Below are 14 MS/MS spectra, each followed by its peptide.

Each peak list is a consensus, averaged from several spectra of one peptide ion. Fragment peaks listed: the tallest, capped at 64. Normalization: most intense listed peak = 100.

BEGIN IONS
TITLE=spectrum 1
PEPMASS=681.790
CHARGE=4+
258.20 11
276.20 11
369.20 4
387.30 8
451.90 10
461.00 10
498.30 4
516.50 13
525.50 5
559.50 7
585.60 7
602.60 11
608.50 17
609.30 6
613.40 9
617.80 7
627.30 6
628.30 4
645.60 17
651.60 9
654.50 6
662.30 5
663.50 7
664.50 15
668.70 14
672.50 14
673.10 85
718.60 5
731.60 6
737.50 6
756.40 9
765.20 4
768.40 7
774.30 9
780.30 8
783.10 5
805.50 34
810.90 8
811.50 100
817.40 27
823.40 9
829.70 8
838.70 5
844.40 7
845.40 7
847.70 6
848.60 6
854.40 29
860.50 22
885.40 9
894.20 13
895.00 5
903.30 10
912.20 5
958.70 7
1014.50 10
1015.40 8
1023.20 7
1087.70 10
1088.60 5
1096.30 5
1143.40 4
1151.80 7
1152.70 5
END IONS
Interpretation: QEEKEEEEEEKEEEEEEKEEK
ID confidence: 0.99
Share of listed intensity explained: 19%
Peaks accounted for: {"276.20": "y2", "662.30": "y5", "461.00": "y7^2", "654.50": "y10^2", "718.60": "y11^2", "783.10": "y12^2", "608.50": "y14^3", "651.60": "y15^3", "823.40": "y19^3", "451.90": "b7^2", "369.20": "b3-18", "498.30": "b4-17", "627.30": "b5-17", "756.40": "b6-17", "885.40": "b7-17", "1014.50": "b8-17", "1143.40": "b9-17", "1087.70": "b17-18^2"}

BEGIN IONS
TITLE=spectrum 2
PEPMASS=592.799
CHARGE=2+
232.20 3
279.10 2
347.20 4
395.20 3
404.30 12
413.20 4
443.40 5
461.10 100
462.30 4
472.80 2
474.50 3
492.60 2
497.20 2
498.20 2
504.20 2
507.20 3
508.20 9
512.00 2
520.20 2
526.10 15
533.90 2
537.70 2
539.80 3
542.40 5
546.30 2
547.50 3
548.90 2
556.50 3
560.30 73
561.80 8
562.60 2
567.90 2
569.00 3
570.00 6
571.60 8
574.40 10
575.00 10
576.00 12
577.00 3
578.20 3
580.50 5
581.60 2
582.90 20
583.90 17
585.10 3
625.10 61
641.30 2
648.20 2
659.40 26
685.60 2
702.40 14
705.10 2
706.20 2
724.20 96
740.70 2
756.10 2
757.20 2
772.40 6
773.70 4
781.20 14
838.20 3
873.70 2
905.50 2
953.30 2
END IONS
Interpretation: Q[-17.0265]EATLVVGGDGR
ID confidence: 0.99
Share of listed intensity explained: 68%
Peaks accounted for: {"232.20": "y2", "347.20": "y3", "404.30": "y4", "461.10": "y5", "560.30": "y6", "659.40": "y7", "772.40": "y8", "413.20": "b4", "526.10": "b5", "625.10": "b6", "724.20": "b7", "781.20": "b8", "953.30": "b10", "641.30": "y7-18", "395.20": "b4-18", "508.20": "b5-18", "498.20": "a5", "462.30": "y5 13C"}

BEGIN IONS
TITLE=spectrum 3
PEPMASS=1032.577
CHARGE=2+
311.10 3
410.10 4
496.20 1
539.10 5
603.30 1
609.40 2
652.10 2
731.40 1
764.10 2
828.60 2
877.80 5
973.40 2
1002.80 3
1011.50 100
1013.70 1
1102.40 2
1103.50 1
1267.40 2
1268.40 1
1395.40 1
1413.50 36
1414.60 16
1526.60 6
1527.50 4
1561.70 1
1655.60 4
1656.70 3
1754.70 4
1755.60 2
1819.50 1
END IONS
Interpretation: [+42.0106]-PGIVELPTLEELKVEEVK
ID confidence: 0.90
Share of listed intensity explained: 39%
Peaks accounted for: {"973.40": "y8", "1102.40": "y9", "1413.50": "y12", "1526.60": "y13", "1655.60": "y14", "1754.70": "y15", "877.80": "y15^2", "1103.50": "y9 13C", "1414.60": "y12 13C", "1527.50": "y13 13C", "1656.70": "y14 13C", "1755.60": "y15 13C"}

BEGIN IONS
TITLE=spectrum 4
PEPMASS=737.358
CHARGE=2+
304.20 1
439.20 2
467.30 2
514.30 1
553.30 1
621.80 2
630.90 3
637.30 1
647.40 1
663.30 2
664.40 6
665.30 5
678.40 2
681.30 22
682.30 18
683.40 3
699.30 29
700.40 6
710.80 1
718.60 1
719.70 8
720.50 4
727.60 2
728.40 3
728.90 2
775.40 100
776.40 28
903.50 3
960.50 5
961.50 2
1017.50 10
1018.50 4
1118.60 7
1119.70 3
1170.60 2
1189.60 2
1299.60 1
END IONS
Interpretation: VNAATGGQPPNYER
ID confidence: 0.99
Share of listed intensity explained: 81%
Peaks accounted for: {"304.20": "y2", "467.30": "y3", "678.40": "y5", "775.40": "y6", "903.50": "y7", "960.50": "y8", "1017.50": "y9", "1118.60": "y10", "630.90": "y12^2", "514.30": "b6", "699.30": "b8", "1170.60": "b12", "1299.60": "b13", "621.80": "y12-18^2", "553.30": "b7-18", "681.30": "b8-18", "728.40": "precursor-18^2", "700.40": "b8 13C", "776.40": "y6 13C", "961.50": "y8 13C", "1018.50": "y9 13C", "1119.70": "y10 13C"}

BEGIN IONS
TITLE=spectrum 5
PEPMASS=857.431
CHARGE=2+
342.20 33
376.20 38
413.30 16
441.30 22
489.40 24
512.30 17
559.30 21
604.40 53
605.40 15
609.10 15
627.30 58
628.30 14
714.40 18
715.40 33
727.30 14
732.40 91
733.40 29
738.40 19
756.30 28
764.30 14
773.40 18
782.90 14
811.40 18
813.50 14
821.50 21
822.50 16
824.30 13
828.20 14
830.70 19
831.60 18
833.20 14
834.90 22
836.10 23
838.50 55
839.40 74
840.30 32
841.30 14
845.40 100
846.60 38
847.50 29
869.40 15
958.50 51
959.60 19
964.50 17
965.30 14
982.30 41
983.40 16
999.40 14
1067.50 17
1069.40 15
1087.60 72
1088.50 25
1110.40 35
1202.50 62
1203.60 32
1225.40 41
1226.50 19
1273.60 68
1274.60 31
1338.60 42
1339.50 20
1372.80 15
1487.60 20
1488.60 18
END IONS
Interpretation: PEDVADELIQDITQK
ID confidence: 0.99
Share of listed intensity explained: 69%
Peaks accounted for: {"376.20": "y3", "489.40": "y4", "604.40": "y5", "732.40": "y6", "845.40": "y7", "958.50": "y8", "1087.60": "y9", "1202.50": "y10", "1273.60": "y11", "1372.80": "y12", "1487.60": "y13", "342.20": "b3", "441.30": "b4", "512.30": "b5", "627.30": "b6", "756.30": "b7", "869.40": "b8", "982.30": "b9", "1110.40": "b10", "1225.40": "b11", "1338.60": "b12", "714.40": "y6-18", "609.10": "b6-18", "738.40": "b7-18", "964.50": "b9-18", "413.30": "a4", "605.40": "y5 13C", "628.30": "b6 13C", "733.40": "y6 13C", "846.60": "y7 13C", "959.60": "y8 13C", "983.40": "b9 13C", "1088.50": "y9 13C", "1203.60": "y10 13C", "1226.50": "b11 13C", "1274.60": "y11 13C", "1339.50": "b12 13C", "1488.60": "y13 13C"}

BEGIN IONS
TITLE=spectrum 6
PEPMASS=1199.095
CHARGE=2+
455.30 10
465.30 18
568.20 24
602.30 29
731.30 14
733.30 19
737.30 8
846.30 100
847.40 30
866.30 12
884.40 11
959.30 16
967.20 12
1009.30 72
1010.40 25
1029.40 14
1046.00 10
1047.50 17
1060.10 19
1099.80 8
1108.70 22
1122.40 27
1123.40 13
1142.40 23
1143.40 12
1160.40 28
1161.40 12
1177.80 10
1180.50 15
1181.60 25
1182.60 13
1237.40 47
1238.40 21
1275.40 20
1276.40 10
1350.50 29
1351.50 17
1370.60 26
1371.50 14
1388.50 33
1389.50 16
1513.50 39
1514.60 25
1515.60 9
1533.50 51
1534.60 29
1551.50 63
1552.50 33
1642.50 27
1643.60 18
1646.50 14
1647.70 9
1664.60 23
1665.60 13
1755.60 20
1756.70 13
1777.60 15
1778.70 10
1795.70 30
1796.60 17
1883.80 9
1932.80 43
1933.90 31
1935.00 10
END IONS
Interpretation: TLADLQLEYLDLYLMHWPY
ID confidence: 0.99
Share of listed intensity explained: 73%
Peaks accounted for: {"846.30": "y6", "1009.30": "y7", "1122.40": "y8", "1237.40": "y9", "1350.50": "y10", "1513.50": "y11", "1642.50": "y12", "1755.60": "y13", "1883.80": "y14", "884.40": "b8", "1160.40": "b10", "1275.40": "b11", "1388.50": "b12", "1551.50": "b13", "1664.60": "b14", "1795.70": "b15", "1932.80": "b16", "737.30": "b7-18", "866.30": "b8-18", "1029.40": "b9-18", "1142.40": "b10-18", "1370.60": "b12-18", "1533.50": "b13-18", "1047.50": "b9 or y16-18^2", "847.40": "y6 13C", "1010.40": "y7 13C", "1123.40": "y8 13C", "1161.40": "b10 13C", "1238.40": "y9 13C", "1276.40": "b11 13C", "1351.50": "y10 13C", "1389.50": "b12 13C", "1514.60": "y11 13C", "1552.50": "b13 13C", "1643.60": "y12 13C", "1665.60": "b14 13C", "1756.70": "y13 13C", "1796.60": "b15 13C", "1933.90": "b16 13C"}

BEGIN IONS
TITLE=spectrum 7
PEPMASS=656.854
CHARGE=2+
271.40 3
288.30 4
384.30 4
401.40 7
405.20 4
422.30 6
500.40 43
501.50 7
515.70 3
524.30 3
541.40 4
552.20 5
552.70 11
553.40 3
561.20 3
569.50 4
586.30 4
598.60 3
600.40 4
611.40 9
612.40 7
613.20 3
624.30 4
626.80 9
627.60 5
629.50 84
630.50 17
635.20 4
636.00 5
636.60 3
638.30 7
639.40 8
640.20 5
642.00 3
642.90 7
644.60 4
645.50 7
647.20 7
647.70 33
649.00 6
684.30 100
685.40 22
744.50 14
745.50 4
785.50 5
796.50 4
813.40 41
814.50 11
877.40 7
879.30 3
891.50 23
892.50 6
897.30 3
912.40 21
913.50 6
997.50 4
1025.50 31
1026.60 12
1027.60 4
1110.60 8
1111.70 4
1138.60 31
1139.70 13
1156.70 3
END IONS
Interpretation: Q[-17.0265]PGRFDEVLIR
ID confidence: 0.99
Share of listed intensity explained: 78%
Peaks accounted for: {"288.30": "y2", "401.40": "y3", "500.40": "y4", "629.50": "y5", "744.50": "y6", "891.50": "y7", "524.30": "y8^2", "552.70": "y9^2", "422.30": "b4", "684.30": "b6", "813.40": "b7", "912.40": "b8", "1025.50": "b9", "1138.60": "b10", "384.30": "y3-17", "611.40": "y5-18", "405.20": "b4-17", "552.20": "b5-17", "997.50": "a9", "1110.60": "a10", "647.70": "precursor-18^2", "501.50": "y4 13C", "630.50": "y5 13C", "685.40": "b6 13C", "745.50": "y6 13C", "814.50": "b7 13C", "892.50": "y7 13C", "913.50": "b8 13C", "1026.60": "b9 13C", "1139.70": "b10 13C"}

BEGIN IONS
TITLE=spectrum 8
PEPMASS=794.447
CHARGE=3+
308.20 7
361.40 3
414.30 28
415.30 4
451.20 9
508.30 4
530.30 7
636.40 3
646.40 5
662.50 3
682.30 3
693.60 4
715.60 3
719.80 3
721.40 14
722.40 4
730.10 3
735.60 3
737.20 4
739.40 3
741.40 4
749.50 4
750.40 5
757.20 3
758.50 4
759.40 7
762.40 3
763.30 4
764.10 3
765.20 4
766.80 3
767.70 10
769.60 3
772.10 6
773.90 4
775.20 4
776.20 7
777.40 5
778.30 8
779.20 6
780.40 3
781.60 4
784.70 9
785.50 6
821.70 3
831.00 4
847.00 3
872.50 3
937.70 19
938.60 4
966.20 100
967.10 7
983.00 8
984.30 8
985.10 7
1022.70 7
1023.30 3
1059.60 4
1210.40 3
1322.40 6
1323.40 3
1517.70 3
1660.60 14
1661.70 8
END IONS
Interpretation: Q[-17.0265]ILLGPNTGLSGGMPGALPPLPGKI
ID confidence: 0.90
Share of listed intensity explained: 48%
Peaks accounted for: {"414.30": "y4", "721.40": "y7", "781.60": "y17^2", "937.70": "y20^2", "966.20": "y21^2", "1022.70": "y22^2", "451.20": "b4", "508.30": "b5", "1660.60": "b18", "831.00": "b18^2", "415.30": "y4 13C", "722.40": "y7 13C", "1661.70": "b18 13C"}

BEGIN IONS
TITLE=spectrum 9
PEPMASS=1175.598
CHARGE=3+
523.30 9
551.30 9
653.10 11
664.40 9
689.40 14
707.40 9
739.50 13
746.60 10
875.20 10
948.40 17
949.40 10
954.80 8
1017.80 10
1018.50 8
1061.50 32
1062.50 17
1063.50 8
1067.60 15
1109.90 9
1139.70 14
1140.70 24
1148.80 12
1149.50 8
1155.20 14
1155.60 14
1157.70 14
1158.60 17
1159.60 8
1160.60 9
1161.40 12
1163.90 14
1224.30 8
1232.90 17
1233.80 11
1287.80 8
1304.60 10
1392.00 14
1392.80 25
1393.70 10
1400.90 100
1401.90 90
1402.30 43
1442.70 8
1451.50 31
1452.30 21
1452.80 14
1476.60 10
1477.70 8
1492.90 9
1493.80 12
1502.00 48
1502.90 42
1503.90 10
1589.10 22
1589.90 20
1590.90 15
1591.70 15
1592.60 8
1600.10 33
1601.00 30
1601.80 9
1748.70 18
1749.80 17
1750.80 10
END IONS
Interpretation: Q[-17.0265]SKPVTTPEEIAQVATISANGDKDIGNIISDAMK
ID confidence: 0.90
Share of listed intensity explained: 45%
Peaks accounted for: {"551.30": "y5", "664.40": "y6", "948.40": "y9", "1061.50": "y10", "1304.60": "y12", "1476.60": "y14", "1748.70": "y17", "875.20": "y17^2", "1017.80": "y20^2", "1287.80": "y25^2", "1400.90": "y27^2", "1451.50": "y28^2", "1502.00": "y29^2", "1600.10": "y31^2", "1109.90": "y32^3", "523.30": "b5", "1392.80": "b13", "746.60": "b14^2", "1232.90": "b24^2", "954.80": "b28^3", "1589.10": "b31^2", "1157.70": "y23-18^2", "707.40": "b7-18", "949.40": "y9 13C", "1393.70": "b13 13C", "1477.70": "y14 13C", "1749.80": "y17 13C"}

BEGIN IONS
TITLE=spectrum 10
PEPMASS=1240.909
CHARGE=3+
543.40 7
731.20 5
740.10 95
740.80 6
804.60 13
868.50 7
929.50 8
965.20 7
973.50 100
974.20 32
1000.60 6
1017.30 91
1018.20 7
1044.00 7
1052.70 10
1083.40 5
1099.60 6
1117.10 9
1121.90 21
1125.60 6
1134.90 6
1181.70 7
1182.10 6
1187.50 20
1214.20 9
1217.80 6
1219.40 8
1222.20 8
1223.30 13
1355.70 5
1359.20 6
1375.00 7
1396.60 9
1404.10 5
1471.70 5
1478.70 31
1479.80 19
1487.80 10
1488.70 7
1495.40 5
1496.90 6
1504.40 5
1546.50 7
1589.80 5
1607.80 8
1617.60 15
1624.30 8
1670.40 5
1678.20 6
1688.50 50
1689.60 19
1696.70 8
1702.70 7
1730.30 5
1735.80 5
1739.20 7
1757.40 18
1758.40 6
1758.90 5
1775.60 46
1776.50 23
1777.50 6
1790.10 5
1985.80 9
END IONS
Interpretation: VETPGTEEEEEEEEASPLQEPPGQVASIVSSPDPK
ID confidence: 0.90
Share of listed intensity explained: 72%
Peaks accounted for: {"929.50": "y9", "1000.60": "y10", "1099.60": "y11", "1478.70": "y15", "740.10": "y15^2", "1607.80": "y16", "804.60": "y16^2", "1735.80": "y17", "868.50": "y17^2", "973.50": "y19^2", "1017.30": "y20^2", "1052.70": "y21^2", "1117.10": "y22^2", "1181.70": "y23^2", "1375.00": "y26^2", "1504.40": "y28^2", "1696.70": "y32^2", "1617.60": "b14", "1688.50": "b15", "1775.60": "b16", "1985.80": "b18", "1121.90": "b20^2", "1396.60": "b26^2", "1739.20": "b33^2", "1083.40": "b10-18", "1487.80": "b28-18^2", "1624.30": "b31-18^2", "1730.30": "b33-18^2", "1479.80": "y15 13C", "1689.60": "b15 13C", "1776.50": "b16 13C"}

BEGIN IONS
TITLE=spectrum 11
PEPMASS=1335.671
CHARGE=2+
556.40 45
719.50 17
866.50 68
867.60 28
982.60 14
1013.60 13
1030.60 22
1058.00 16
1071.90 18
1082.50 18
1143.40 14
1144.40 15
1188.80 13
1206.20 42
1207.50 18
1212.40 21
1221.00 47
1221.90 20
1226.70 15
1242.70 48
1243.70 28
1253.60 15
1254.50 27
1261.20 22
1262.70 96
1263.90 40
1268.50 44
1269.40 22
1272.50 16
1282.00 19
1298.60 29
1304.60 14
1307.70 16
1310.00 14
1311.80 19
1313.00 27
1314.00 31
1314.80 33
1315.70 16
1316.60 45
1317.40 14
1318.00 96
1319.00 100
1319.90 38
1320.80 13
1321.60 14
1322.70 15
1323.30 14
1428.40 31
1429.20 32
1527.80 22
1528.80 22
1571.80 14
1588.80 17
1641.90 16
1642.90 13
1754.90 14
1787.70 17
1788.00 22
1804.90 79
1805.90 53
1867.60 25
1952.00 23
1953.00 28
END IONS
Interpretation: TEALNHHNLLVC[+57.0215]SVTDFYPAQIK
ID confidence: 0.99
Share of listed intensity explained: 45%
Peaks accounted for: {"556.40": "y5", "719.50": "y6", "866.50": "y7", "1082.50": "y9", "1268.50": "y11", "1527.80": "y13", "1221.00": "y21^2", "1030.60": "b9", "1242.70": "b11", "1588.80": "b14", "1804.90": "b16", "1952.00": "b17", "1058.00": "b18^2", "1206.20": "b21^2", "1262.70": "b22^2", "1013.60": "b9-17", "1571.80": "b14-17", "867.60": "y7 13C", "1243.70": "b11 13C", "1269.40": "y11 13C", "1528.80": "y13 13C", "1805.90": "b16 13C", "1953.00": "b17 13C"}

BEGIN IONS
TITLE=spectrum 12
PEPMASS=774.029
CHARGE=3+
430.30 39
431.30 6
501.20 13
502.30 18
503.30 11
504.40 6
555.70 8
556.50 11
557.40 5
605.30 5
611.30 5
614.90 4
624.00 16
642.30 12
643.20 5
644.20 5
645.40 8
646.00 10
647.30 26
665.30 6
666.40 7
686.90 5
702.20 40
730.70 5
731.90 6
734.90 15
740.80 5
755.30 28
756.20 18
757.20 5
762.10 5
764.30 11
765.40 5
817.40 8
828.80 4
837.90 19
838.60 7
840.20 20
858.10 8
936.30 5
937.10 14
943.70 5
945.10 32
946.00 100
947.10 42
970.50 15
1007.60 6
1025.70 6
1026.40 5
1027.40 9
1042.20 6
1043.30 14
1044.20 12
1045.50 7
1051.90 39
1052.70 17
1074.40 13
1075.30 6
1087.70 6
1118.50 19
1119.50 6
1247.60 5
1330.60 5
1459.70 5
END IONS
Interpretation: TDSKPEDWDKPEHIPDPDAK
ID confidence: 0.90
Share of listed intensity explained: 50%
Peaks accounted for: {"430.30": "y4", "642.30": "y6", "1118.50": "y10", "624.00": "y11^2", "945.10": "y16^2", "702.20": "y18^3", "1074.40": "b9", "840.20": "b14^2", "946.00": "b16^2", "1051.90": "b18^2", "1087.70": "b19^2", "614.90": "y11-18^2", "937.10": "b16-18^2", "501.20": "a5", "755.30": "y7 or b7-18", "431.30": "y4 13C", "643.20": "y6 13C", "1075.30": "b9 13C", "1119.50": "y10 13C"}

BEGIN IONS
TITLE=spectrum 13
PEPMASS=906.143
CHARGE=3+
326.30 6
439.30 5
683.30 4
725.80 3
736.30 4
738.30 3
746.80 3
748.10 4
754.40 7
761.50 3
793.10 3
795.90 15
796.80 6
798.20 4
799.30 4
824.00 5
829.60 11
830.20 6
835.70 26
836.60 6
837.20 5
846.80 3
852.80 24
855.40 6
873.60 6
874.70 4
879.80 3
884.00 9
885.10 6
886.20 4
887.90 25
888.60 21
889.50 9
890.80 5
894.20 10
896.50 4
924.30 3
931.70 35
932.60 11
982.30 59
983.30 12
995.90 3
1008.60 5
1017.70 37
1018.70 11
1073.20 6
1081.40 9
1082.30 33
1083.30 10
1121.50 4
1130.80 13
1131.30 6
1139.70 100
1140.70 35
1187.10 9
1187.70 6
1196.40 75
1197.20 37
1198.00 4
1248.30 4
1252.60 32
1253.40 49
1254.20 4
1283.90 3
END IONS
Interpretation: VLLLDEATSALDTESEKVVQEALDK
ID confidence: 0.90
Share of listed intensity explained: 59%
Peaks accounted for: {"738.30": "y13^2", "795.90": "y14^2", "852.80": "y15^2", "887.90": "y16^2", "931.70": "y17^2", "982.30": "y18^2", "1017.70": "y19^2", "1082.30": "y20^2", "1139.70": "y21^2", "1196.40": "y22^2", "1252.60": "y23^2", "326.30": "b3", "439.30": "b4", "683.30": "b6", "754.40": "b7", "855.40": "b8", "1130.80": "y21-18^2", "1187.10": "y22-18^2", "829.60": "y23-18^3", "835.70": "y23^3 or b16-18^2"}

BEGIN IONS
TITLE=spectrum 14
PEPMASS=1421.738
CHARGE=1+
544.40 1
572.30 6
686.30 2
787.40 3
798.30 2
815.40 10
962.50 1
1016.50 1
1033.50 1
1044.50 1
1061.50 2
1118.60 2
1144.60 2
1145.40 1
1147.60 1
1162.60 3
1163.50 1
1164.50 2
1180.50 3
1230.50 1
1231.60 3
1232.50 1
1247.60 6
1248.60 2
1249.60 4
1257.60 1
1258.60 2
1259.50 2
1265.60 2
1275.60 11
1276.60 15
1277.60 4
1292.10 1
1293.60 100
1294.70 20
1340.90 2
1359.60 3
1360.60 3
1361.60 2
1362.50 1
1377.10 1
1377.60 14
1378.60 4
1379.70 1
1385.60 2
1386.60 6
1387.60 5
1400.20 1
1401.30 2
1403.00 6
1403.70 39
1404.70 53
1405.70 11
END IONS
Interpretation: RTNAENEFVTIK
ID confidence: 0.99
Share of listed intensity explained: 31%
Peaks accounted for: {"815.40": "b7", "1162.60": "b10", "1275.60": "b11", "1403.70": "precursor-18", "1404.70": "precursor-17", "1163.50": "b10 13C"}

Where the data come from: Origin (species): Rattus norvegicus. Acquired with CID fragmentation. Fragment m/z values are accurate only to about 0.5.